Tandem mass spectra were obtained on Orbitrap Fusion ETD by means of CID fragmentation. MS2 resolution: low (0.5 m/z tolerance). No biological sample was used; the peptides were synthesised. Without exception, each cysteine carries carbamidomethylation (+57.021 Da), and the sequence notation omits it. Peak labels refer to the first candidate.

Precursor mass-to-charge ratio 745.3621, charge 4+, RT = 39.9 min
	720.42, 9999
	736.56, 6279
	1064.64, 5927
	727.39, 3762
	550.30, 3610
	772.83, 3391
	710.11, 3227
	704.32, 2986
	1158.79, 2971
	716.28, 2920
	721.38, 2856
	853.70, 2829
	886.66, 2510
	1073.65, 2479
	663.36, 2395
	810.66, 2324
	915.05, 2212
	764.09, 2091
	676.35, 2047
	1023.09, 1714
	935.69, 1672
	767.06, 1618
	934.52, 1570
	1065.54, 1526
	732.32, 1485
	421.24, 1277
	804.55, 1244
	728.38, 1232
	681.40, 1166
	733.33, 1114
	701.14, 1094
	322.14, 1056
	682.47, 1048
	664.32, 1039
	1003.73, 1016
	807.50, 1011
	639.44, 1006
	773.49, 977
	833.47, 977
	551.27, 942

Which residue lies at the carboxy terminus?
R (arginine).

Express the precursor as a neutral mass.
First m/z − 1.00728, then × 4: 2977.419 Da.

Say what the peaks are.
y2 +FR = 322.14, y3 +V = 421.24, y4 +E = 550.30, y5 +I = 663.36, y6 +G = 720.42, y7 +L = 833.47, y8 +T = 934.52, b12(2+) = 764.09, b13(2+) +S = 807.50, b15(2+) +TN = 915.05, b16(3+) +S = 639.44, b17(2+) +E = 1023.09, b18(2+) +T = 1073.65, b18(3+) = 716.28, b20(2+) +LG = 1158.79, b20(3+) = 772.83, b21(3+) +I = 810.66, b22(3+) +E = 853.70, b23(3+) +V = 886.66, b24(3+) +F = 935.69, b18-H2O(2+) = 1064.64, y4 M+1 = 551.27, y5 M+1 = 664.32, y6 M+1 = 721.38

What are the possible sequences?
ERLDYVEEHQNLSTNSETLGIEVFR (fairly confident)

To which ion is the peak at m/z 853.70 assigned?
m/z 853.70 corresponds to b22(3+), i.e. the first 22 residues (ERLDYVEEHQNLSTNSETLGIE), charge 3+.

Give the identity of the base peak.
The ion y6 gives the peak at m/z 720.42; it corresponds to the last 6 residues (GIEVFR), charge 1+.

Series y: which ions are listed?
y2, y3, y4, y5, y6, y7 and y8.